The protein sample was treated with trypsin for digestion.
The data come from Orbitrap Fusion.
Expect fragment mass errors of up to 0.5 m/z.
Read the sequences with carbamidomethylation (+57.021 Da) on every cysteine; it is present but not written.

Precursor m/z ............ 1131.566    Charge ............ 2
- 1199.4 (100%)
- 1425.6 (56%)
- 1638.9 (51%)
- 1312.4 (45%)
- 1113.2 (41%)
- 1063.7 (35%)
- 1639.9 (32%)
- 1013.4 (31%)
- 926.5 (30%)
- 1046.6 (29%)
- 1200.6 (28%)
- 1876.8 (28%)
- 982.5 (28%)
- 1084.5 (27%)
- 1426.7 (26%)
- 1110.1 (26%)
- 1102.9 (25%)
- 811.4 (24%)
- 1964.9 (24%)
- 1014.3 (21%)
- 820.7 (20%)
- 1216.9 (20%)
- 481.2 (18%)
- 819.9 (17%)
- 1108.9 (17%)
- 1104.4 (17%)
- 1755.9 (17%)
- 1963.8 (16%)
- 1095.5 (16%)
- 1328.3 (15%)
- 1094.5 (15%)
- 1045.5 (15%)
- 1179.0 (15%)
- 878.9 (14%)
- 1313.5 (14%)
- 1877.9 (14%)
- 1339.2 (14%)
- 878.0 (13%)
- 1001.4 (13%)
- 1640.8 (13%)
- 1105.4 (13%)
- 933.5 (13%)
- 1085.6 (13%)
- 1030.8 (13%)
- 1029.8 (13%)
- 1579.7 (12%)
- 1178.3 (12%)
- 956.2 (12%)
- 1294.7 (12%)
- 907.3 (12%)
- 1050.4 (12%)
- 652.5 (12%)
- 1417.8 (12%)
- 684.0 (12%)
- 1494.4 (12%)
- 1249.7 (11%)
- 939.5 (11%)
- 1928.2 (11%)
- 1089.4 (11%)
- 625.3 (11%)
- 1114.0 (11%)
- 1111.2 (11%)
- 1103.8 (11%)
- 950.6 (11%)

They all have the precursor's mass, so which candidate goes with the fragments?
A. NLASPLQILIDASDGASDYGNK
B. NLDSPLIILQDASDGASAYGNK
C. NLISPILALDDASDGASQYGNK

A
Per candidate, the matched b and y ions number 16 for A, 2 for B and 3 for C.

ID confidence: almost certain
Fragment annotation: y12 (1199.4), y14 (1425.6), a17 (1638.9), y13 (1312.4), b10 (1063.7), y10 (1013.4), y9 (926.5), b10-NH3 (1046.6), y18 (1876.8), y19^2 (982.5), y11 (1084.5), y14+i (1426.7), y8 (811.4), y19+i (1964.9), y10+i (1014.3), y4 (481.2), y19 (1963.8), b10-H2O (1045.5), y13+i (1313.5), y18+i (1877.9), b9-NH3 (933.5), y11+i (1085.6), b16 (1579.7), b12 (1249.7), b9 (950.6)